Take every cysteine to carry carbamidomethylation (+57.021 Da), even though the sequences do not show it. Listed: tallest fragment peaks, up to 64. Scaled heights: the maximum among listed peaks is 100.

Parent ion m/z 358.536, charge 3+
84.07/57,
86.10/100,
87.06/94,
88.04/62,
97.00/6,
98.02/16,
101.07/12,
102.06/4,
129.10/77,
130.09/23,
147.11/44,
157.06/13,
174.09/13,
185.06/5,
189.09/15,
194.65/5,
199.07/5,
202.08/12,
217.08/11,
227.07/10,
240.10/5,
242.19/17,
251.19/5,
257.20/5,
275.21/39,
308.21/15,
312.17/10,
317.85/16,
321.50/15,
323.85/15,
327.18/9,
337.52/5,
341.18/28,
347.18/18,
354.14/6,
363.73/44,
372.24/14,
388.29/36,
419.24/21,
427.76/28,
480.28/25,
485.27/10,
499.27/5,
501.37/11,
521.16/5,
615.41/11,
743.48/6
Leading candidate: NSEQNILKK, high, 99%
Intensity explained: 57%
Protein: Vitellogenin-A1 (LOC108714181, A0A1L8GLM1)
Protein positions: 937-945
Species: Xenopus laevis
Neutral mass: 1072.586 Da
Peak annotations:
84.07/57 n/a,
86.10/100 Imm-L/I,
87.06/94 a1,
88.04/62 n/a,
97.00/6 n/a,
98.02/16 n/a,
101.07/12 Imm-Q,
102.06/4 Imm-E,
129.10/77 n/a,
130.09/23 n/a,
147.11/44 y1,
157.06/13 n/a,
174.09/13 a2,
185.06/5 b2-17,
189.09/15 int SE-28,
194.65/5 y3^2,
199.07/5 int SE-18,
202.08/12 b2,
217.08/11 int SE,
227.07/10 n/a,
240.10/5 n/a,
242.19/17 int LK,
251.19/5 y4^2,
257.20/5 y2-18,
275.21/39 y2,
308.21/15 y5^2,
312.17/10 n/a,
317.85/16 n/a,
321.50/15 n/a,
323.85/15 n/a,
327.18/9 n/a,
337.52/5 n/a,
341.18/28 n/a,
347.18/18 n/a,
354.14/6 n/a,
363.73/44 y6-17^2,
372.24/14 y6^2,
388.29/36 y3,
419.24/21 n/a,
427.76/28 y7-18^2,
480.28/25 y8^2,
485.27/10 n/a,
499.27/5 n/a,
501.37/11 y4,
521.16/5 n/a,
615.41/11 y5,
743.48/6 y6

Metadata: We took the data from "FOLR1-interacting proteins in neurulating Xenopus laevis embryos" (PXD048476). In terms of species, the sample is from Xenopus laevis. Digestion protease: trypsin. Instrument = Q Exactive.